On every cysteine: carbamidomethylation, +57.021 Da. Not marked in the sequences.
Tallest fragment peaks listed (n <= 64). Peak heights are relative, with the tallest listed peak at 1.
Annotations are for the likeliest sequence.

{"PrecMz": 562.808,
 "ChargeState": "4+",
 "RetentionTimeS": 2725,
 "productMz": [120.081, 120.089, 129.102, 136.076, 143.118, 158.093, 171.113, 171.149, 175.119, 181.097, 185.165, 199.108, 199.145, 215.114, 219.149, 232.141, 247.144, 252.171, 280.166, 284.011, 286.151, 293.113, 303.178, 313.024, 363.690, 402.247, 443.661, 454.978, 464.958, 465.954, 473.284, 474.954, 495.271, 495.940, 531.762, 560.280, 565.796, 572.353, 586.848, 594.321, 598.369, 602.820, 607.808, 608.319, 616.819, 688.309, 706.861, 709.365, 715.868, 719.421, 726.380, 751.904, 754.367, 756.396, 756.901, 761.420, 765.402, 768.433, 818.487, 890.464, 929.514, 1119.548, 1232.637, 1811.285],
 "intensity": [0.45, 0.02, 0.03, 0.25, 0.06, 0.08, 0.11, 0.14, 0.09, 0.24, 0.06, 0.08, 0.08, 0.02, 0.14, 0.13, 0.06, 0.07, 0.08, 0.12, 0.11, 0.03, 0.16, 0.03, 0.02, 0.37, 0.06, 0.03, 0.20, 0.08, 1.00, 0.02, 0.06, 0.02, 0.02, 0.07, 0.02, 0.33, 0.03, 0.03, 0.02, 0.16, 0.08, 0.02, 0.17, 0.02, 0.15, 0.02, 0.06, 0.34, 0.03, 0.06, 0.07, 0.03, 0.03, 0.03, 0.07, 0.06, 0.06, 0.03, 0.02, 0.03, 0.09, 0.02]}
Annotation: {"Imm-F": 120.081, "Imm-Y": 136.076, "GI-28 internal": 143.118, "y1-17": 158.093, "GI internal": 171.113, "y1": 175.119, "PT-18 internal": 181.097, "PT internal": 199.108, "y2-17": 215.114, "VF-28 internal": 219.149, "y2": 232.141, "VF internal": 247.144, "y3-17": 286.151, "EY internal": 293.113, "y3": 303.178, "y4": 402.247, "y5": 473.284, "b9^2": 531.762, "b10^2": 560.280, "y6": 572.353, "b5": 598.369, "b11-18^2": 607.808, "b11^2": 616.819, "b13-18^2": 706.861, "b13^2": 715.868, "y7": 719.421, "b14-18^2": 756.396, "b14-18^2+i": 756.901, "b14^2": 765.402, "y8": 818.487, "b10": 1119.548, "b11": 1232.637}
Putative peptide: RIKAEYEGDGIPTVFVAVAGR - 99%
Modifications: none
Elemental formula: C101H162N28O30
Monoisotopic mass: 2247.2012 Da
Bonds covered: 12 of 20
Organism: Homo sapiens
Observed mass: 2247.203 Da

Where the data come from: The sample comes from Homo sapiens. How were the ions fragmented? By HCD.